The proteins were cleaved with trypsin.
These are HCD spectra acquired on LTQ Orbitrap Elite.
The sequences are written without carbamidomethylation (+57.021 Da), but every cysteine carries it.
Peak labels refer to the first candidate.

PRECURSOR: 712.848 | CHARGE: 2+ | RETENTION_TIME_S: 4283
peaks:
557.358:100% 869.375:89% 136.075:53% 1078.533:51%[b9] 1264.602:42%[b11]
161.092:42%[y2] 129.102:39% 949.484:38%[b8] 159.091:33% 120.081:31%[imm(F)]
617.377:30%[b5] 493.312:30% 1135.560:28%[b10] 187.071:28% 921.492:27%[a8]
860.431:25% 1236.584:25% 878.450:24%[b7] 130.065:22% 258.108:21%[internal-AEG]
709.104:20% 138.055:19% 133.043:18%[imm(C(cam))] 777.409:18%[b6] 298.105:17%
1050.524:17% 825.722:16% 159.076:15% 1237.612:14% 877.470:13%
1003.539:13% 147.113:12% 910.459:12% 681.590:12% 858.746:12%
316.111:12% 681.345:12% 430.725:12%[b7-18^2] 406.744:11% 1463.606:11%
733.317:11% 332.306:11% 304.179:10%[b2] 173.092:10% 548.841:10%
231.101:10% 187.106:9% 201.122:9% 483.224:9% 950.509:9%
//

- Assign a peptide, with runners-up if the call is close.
  1. FRSLLCTAEGEAA | 0.99

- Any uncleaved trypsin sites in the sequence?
  Yes: after R2 (1 in all).

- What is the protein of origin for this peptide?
  Carbonic anhydrase 13 (CA13, Q8N1Q1), residues 227 to 239.

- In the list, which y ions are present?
  y2.